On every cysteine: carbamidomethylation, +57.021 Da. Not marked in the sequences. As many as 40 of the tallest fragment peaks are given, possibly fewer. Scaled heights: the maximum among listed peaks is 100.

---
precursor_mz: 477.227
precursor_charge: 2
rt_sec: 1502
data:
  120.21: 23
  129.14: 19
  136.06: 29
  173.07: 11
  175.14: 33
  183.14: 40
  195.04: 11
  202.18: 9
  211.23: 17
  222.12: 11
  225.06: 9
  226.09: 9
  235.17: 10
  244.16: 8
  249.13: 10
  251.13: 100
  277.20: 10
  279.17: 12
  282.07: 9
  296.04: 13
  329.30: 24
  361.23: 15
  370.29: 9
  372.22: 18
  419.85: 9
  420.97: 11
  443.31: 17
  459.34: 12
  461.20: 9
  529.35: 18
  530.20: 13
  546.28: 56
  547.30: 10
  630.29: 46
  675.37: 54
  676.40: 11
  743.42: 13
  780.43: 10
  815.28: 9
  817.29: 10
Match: DYEGKWR
Match probability: 0.99
Mods: none | Chemical formula: C43H60N12O13 | Calculated monoisotopic mass: 952.4403 Da | Explained intensity: 45% | Bonds covered: 5 of 6 | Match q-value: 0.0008 | Protein's organism: Mycolicibacterium smegmatis | Stretches of unproven order: G4-K5
Explained peaks: 175.14: y1 | 361.23: y2 | 546.28: y4 | 675.37: y5 | 419.85: y6(2+) | 279.17: b2 | 529.35: y4-NH3 | 251.13: a2 | 136.06: Imm-Y | 547.30: y4 isotope | 676.40: y5 isotope

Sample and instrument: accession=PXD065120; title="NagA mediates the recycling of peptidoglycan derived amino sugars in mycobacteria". Organism of origin: Mycolicibacterium smegmatis. Sample details: material: whole cells; medium: Middlebrook 7H9; time: mid-exponential phase (OD600 0.8); genotype: wild type. Protease: trypsin. Instrument of acquisition: Orbitrap Fusion. MS2 resolution: low (0.5 m/z tolerance).